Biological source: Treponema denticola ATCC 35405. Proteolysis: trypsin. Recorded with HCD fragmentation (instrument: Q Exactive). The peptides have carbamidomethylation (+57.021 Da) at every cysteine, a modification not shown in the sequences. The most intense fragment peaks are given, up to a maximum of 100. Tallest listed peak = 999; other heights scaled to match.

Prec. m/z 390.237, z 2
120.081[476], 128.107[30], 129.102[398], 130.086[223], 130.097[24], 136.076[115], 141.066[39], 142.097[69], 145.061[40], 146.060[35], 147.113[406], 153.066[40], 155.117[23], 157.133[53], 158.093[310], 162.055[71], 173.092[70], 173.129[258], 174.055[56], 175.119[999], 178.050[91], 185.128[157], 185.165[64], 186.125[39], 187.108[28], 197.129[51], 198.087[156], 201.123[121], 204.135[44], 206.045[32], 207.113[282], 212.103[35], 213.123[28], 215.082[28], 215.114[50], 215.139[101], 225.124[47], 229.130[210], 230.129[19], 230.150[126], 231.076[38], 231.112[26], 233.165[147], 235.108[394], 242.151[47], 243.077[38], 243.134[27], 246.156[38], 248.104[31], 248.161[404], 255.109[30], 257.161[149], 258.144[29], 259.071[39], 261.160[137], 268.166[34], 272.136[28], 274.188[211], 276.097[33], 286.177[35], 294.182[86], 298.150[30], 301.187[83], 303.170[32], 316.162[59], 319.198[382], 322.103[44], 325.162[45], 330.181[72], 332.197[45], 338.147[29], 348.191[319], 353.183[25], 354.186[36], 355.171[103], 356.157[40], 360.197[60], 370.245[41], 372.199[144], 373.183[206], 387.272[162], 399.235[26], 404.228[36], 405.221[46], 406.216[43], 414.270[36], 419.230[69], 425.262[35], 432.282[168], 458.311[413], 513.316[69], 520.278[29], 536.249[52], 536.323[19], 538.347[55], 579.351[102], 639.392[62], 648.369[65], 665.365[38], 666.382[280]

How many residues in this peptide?
The peptide has 7 residues.

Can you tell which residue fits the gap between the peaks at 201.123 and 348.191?
gap=147.068; residue=phenylalanine (F); residue mass=147.068

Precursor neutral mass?
(m/z − 1.00728) × 2 = 778.459 Da.

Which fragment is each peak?
147.113: y1 +K
248.161: y2 +T
319.198: y3 +A
432.282: y4 +L
579.351: y5 +F
666.382: y6 +S
201.123: b2 +IS
348.191: b3 +F
129.102: y1-H2O
130.086: y1-NH3
230.150: y2-H2O
301.187: y3-H2O
414.270: y4-H2O
648.369: y6-H2O
330.181: b3-H2O
173.129: a2
268.166: internal-LAT-H2O
286.177: internal-LAT
332.197: internal-FLA
419.230: internal-SFLA
120.081: Imm-F

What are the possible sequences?
ISFLATK [confident]

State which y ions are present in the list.
y1, y2, y3, y4, y5 and y6.

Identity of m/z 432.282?
You are looking at y4 at m/z 432.282, which corresponds to the last 4 residues (LATK), charge 1+.